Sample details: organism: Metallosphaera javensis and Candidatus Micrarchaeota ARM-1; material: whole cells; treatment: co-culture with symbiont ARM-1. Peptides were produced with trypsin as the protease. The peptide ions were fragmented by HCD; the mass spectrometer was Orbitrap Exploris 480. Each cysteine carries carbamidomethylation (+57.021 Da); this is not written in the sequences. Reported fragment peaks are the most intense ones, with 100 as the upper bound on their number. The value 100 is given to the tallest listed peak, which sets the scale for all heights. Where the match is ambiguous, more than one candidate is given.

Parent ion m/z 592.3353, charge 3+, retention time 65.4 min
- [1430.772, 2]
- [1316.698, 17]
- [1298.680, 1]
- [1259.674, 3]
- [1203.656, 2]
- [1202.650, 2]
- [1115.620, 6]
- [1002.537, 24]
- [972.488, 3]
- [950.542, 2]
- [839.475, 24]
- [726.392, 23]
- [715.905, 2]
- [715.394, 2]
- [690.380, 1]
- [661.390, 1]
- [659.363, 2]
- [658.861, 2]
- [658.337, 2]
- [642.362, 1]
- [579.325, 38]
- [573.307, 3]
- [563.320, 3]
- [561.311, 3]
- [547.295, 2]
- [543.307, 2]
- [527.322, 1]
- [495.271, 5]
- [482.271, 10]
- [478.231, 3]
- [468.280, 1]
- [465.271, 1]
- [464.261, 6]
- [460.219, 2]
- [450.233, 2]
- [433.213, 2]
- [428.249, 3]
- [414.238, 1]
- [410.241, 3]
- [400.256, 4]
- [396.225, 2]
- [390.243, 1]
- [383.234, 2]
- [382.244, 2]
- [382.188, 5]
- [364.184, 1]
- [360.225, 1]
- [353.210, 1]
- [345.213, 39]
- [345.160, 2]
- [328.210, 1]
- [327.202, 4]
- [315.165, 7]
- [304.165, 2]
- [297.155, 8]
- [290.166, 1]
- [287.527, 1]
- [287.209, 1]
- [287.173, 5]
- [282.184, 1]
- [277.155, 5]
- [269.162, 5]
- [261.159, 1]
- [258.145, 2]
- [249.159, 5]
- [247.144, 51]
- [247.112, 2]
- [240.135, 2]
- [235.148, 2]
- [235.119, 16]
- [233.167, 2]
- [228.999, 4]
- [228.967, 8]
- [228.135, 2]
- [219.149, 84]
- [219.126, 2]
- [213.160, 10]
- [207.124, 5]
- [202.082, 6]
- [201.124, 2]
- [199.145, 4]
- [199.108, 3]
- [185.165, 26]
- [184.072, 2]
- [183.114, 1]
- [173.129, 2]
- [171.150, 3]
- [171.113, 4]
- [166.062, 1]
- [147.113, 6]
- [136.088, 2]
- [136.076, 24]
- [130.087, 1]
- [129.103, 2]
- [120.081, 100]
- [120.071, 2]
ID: FVVLGGSLYLFPHPTK
Assignment confidence: almost certain
Competing matches: n/a
Mods: none; Formula: C88H131N19O20; Theoretical neutral mass: 1773.9818 Da; Error: +1.3 ppm; Cleavages seen: 14 of 15; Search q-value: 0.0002
Annotation:
  120.081 immonium F
  219.149 a2
  247.144 b2
  345.213 y3
  579.325 y5
  185.165 internal VL-CO
  1002.537 y8
  136.076 immonium Y
  839.475 y7
  726.392 y6
  1316.698 y12
  235.119 internal PH
  482.271 y4
  213.160 internal VL
  315.165 internal LGGS
  202.082 internal GGS
  464.261 y4-H2O
  1115.620 y9
  147.113 y1
  382.188 internal FPH
  495.271 internal LFPH
  277.155 internal LY
  207.124 internal PH-CO
  249.159 internal LY-CO
  199.145 internal VV
  171.113 internal LG
  327.202 y3-H2O
  1259.674 y11
  171.150 internal VV-CO
  561.311 y5-H2O
  199.108 internal PT
  228.135 internal LGG
  715.394 y13++
  1203.656 y10 isotope
  1430.772 b13
  129.103 y1-H2O
  1202.650 y10
  240.135 internal GSL-H2O
  543.307 y15+++
  184.072 internal GGS-H2O
  258.145 internal GSL
  173.129 internal SL-CO
  201.124 internal SL
  1298.680 y12-H2O
  642.362 b7-H2O
  364.184 internal SLY
  183.114 internal SL-H2O
  130.087 y1-NH3
  290.166 y5++
  261.159 internal LF